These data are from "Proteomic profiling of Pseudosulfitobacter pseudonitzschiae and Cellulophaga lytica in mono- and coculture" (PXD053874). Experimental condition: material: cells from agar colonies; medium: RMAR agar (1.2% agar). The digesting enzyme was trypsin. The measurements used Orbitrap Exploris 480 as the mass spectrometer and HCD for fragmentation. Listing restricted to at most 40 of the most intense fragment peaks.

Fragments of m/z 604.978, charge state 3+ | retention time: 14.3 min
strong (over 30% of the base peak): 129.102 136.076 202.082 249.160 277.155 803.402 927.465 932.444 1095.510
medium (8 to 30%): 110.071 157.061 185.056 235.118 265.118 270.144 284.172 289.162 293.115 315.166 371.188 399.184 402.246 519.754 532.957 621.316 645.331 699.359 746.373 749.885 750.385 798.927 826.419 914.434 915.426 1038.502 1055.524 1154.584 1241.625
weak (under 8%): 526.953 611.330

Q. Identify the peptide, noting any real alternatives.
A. SNLTGVSVQTSQNNVHK (confident, 99%)

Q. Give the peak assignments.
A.
m/z 284.172: y2 +HK
m/z 611.330: y5 +NNV
m/z 826.419: y7 +SQ
m/z 927.465: y8 +T
m/z 1055.524: y9 +Q
m/z 1154.584: y10 +V
m/z 1241.625: y11 +S
m/z 621.316: y11^2+
m/z 699.359: y13^2+ +GV
m/z 749.885: y14^2+ +T
m/z 202.082: b2 +SN
m/z 315.166: b3 +L
m/z 129.102: y1-18
m/z 1038.502: y9-17
m/z 519.754: y9-17^2+
m/z 185.056: b2-17
m/z 399.184: b4-17
m/z 110.071: imm(H)
m/z 750.385: y14^2+ iso1
Probably co-isolated: IYEGTNEINR [z=2] - b2 277.155, y2 289.162, y3 402.246, y5 645.331, y7 803.402, y8 932.444, y9 1095.510